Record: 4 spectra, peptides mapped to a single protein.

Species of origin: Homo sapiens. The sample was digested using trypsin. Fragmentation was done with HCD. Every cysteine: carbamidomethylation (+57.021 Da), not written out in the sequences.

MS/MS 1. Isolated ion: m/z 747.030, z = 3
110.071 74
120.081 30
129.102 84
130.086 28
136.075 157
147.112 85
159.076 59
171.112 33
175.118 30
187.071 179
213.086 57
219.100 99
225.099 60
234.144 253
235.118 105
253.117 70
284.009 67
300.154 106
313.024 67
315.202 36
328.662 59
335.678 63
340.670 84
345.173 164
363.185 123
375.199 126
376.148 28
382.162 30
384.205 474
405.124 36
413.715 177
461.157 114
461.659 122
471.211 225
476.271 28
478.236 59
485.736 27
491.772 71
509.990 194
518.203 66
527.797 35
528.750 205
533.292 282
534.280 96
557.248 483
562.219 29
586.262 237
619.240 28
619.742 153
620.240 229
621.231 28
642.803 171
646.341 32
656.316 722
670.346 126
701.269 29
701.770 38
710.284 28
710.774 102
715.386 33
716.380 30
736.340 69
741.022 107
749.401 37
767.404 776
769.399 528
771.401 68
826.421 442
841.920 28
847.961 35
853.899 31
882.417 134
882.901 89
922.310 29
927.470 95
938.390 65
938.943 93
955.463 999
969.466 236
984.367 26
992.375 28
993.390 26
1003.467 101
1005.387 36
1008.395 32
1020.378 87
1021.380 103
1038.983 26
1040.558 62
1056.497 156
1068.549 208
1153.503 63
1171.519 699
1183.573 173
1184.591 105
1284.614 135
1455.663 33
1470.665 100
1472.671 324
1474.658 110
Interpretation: RGMPDVLGELN[Deamidated]SSDPHGIESK [0.90]
Ions assigned: 110.071: imm(H) | 129.102: y1-H2O | 130.086: y1-NH3 | 147.112: y1 | 159.076: internal GE-CO | 171.112: internal LG | 187.071: internal GE | 213.086: internal PD | 234.144: y2 | 235.118: internal PH | 300.154: internal LGE | 328.662: b6^2 | 335.678: y6^2 | 345.173: b3 | 363.185: y3 | 375.199: y7-H2O^2 | 384.205: y7^2 | 405.124: internal N[Deamidated]SSD | 413.715: b8^2 | 476.271: y4 | 478.236: b9^2 | 528.750: y10^2 | 533.292: y5 | 557.248: b5 | 586.262: y11^2 | 642.803: y12^2 | 656.316: b6 | 670.346: y6 | 741.022: parent-H2O^3 | 767.404: y7 | 769.399: b7 | 826.421: b8 | 841.920: y16^2 | 853.899: b16^2 | 927.470: a9 | 938.943: b18^2 | 955.463: b9 | 969.466: y9 | 1003.467: b19^2 | 1040.558: a10 | 1056.497: y10 | 1068.549: b10 | 1153.503: y11-H2O | 1171.519: y11 | 1183.573: b11 | 1284.614: y12 | 1470.665: y14 | 1472.671: b14

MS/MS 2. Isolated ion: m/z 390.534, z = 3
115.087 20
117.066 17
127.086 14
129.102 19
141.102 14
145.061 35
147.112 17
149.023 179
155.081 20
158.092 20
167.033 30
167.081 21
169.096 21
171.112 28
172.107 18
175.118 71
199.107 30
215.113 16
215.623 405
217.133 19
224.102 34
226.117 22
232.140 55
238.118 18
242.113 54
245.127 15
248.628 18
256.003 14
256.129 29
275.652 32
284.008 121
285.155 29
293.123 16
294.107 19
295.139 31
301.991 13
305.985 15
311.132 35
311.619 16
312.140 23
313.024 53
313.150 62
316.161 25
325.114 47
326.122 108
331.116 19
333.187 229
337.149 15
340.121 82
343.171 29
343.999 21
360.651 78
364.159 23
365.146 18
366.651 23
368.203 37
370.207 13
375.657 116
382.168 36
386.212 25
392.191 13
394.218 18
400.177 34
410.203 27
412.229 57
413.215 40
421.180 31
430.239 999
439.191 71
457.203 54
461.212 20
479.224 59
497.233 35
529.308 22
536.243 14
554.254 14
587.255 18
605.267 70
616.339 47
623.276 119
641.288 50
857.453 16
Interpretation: SGPASGPSVPTGR [0.99]
Ions assigned: 117.066: a2 | 127.086: internal GP-CO | 141.102: internal PA-CO | 145.061: b2 | 155.081: internal GP | 158.092: y1-NH3 | 169.096: internal PA | 171.112: internal PT-CO | 175.118: y1 | 199.107: internal PT | 215.113: y2-NH3 | 215.623: y4^2 | 224.102: b3-H2O | 226.117: internal GPA | 232.140: y2 | 238.118: internal PAS-H2O | 242.113: b3 | 256.129: internal PAS | 285.155: a4 | 295.139: b4-H2O | 313.150: b4 | 316.161: y3-NH3 | 333.187: y3 | 382.168: b5-H2O | 400.177: b5 | 410.203: internal PASGP | 412.229: y4-H2O | 413.215: y4-NH3 | 430.239: y4 | 439.191: b6-H2O | 457.203: b6 | 497.233: internal PASGPS | 529.308: y5 | 536.243: b7-H2O | 554.254: b7 | 616.339: y6 | 623.276: b8-H2O | 641.288: b8 | 857.453: y9

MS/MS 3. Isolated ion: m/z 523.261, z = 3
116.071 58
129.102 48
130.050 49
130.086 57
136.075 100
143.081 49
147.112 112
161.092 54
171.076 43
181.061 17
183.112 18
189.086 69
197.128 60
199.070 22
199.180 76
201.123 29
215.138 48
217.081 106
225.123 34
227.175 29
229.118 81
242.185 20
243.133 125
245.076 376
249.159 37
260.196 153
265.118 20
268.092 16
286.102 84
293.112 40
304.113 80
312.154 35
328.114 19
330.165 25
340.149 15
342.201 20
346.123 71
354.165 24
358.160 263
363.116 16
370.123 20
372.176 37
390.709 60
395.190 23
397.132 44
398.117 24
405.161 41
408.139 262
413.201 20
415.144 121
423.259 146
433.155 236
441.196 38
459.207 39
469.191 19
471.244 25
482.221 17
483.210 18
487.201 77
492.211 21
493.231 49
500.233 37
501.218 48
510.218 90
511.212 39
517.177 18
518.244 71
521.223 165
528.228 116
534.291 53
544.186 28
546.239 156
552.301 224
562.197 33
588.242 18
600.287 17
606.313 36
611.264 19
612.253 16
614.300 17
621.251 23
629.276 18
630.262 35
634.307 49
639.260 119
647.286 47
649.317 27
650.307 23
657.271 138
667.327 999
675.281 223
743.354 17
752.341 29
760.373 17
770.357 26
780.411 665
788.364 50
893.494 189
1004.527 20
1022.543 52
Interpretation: STDELEIIDEYIK [0.99]
Ions assigned: 129.102: y1-H2O | 130.086: y1-NH3 | 136.075: imm(Y) | 147.112: y1 | 161.092: a2 | 171.076: b2-H2O | 189.086: b2 | 199.070: internal TD-H2O | 199.180: internal II-CO | 201.123: internal ID-CO | 215.138: internal EL-CO | 217.081: internal TD | 225.123: internal EL-H2O | 227.175: internal II | 229.118: internal ID | 242.185: y2-H2O | 243.133: internal EL | 245.076: internal DE | 260.196: y2 | 265.118: internal EY-CO | 286.102: b3-H2O | 293.112: internal EY | 304.113: b3 | 328.114: internal TDE-H2O | 340.149: internal DEL-H2O | 342.201: internal IID | 346.123: internal TDE | 354.165: internal ELE-H2O | 358.160: internal DEL | 372.176: internal ELE | 390.709: y6^2 | 405.161: a4 | 408.139: internal DEY | 415.144: b4-H2O | 423.259: y3 | 433.155: b4 | 459.207: internal TDEL | 471.244: internal EIID | 487.201: internal DELE | 518.244: a5 | 521.223: internal IDEY | 528.228: b5-H2O | 534.291: y4-H2O | 546.239: b5 | 552.301: y4 | 647.286: a6 | 649.317: y5-H2O | 650.307: y5-NH3 | 657.271: b6-H2O | 667.327: y5 | 675.281: b6 | 760.373: a7 | 770.357: b7-H2O | 780.411: y6 | 788.364: b7 | 893.494: y7 | 1004.527: y8-H2O | 1022.543: y8

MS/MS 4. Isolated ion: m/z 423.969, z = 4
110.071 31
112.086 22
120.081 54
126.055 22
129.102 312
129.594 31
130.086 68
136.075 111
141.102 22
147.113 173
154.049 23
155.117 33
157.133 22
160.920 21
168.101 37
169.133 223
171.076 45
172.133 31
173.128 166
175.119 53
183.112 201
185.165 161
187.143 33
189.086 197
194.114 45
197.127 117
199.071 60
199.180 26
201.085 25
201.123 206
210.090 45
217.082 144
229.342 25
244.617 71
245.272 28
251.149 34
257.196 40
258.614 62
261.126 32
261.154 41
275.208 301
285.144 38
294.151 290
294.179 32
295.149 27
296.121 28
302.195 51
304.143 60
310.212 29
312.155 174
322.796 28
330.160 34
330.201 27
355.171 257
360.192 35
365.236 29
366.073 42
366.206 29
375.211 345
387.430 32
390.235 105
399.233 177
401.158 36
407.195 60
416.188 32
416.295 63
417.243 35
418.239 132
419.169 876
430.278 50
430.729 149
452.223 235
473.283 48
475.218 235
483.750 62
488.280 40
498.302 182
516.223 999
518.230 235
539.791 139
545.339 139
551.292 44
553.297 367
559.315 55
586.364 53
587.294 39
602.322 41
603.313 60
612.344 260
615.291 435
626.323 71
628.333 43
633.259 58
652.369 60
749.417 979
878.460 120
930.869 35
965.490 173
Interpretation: RM[Oxidation]DPVLSEPVYDKK [0.99]
Ions assigned: 112.086: imm(R-NH3) | 129.102: y1-H2O | 129.594: y2-NH3^2 | 130.086: y1-NH3 | 136.075: imm(Y) | 147.113: y1 | 169.133: internal PV-CO | 173.128: internal LS-CO | 183.112: internal LS-H2O | 189.086: internal SE-CO | 197.127: internal PV | 199.071: internal SE-H2O | 201.085: b3-H2O^2 | 201.123: internal LS | 210.090: b3^2 | 217.082: internal SE | 257.196: y2-H2O | 258.614: b4^2 | 275.208: y2 | 304.143: b2 | 310.212: internal PVL | 312.155: internal DPV | 355.171: b3-CH4SO | 360.192: internal PVY | 366.206: y6-H2O^2 | 375.211: y6^2 | 390.235: y3 | 401.158: b3-H2O | 407.195: internal YDK | 419.169: b3 | 430.729: y7-H2O^2 | 452.223: b4-CH4SO | 475.218: internal PVYD | 516.223: b4 | 539.791: y9^2 | 551.292: b5-CH4SO | 553.297: y4 | 587.294: a5 | 603.313: internal PVYDK | 615.291: b5 | 652.369: y5 | 749.417: y6 | 878.460: y7 | 965.490: y8

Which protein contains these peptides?
Transcription factor RelB (RELB, Q01201).

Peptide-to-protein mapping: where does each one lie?
SGPASGPSVPTGR (4-16), STDELEIIDEYIK (50-62), RMDPVLSEPVYDKK (283-296), RGMPDVLGELNSSDPHGIESK (413-433).

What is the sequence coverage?
They account for 61 of the protein's 579 residues (11%).